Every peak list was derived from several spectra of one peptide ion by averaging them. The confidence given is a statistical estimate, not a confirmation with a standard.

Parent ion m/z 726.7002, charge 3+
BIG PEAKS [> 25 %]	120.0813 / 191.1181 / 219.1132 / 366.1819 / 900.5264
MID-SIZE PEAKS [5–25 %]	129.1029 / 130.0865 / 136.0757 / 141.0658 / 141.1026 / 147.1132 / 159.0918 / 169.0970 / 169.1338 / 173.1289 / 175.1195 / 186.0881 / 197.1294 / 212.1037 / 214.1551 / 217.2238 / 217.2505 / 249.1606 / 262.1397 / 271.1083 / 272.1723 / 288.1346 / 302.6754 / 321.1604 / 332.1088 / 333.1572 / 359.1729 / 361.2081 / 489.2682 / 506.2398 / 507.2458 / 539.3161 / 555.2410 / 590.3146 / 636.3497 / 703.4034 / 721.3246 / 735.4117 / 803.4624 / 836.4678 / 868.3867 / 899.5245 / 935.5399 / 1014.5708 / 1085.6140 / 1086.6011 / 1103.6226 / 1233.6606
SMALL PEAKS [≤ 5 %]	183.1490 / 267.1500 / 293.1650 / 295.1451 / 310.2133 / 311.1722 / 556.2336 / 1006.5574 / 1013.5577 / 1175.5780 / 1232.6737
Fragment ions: y_1 (175.1195), y_5 (636.3497), y_6 (735.4117), y_7 (836.4678), y_8 (935.5399), y_9 (1006.5574), y_10 (1103.6226), y_10-18 (1085.6140), y_10-17 (1086.6011), b_5-18 (555.2410), b_5-17 (556.2336), a_2 (214.1551), internal-TDD (332.1088), Imm-F (120.0813)
Proposed sequence: QITDDLM(+15.99)NQPAVTVTNFVR
Reliability: highly likely
Modifications: oxidation on M7
Monoisotopic mass: 2177.0787 Da
Matched intensity: 28%
Bond coverage: 7 of 18
Protein match: Soluble lytic murein transglycosylase (slt, P0AGC3)
Position in protein: 72-90
Species: Escherichia coli

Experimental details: Organism(s): Escherichia coli. Frag. method: HCD.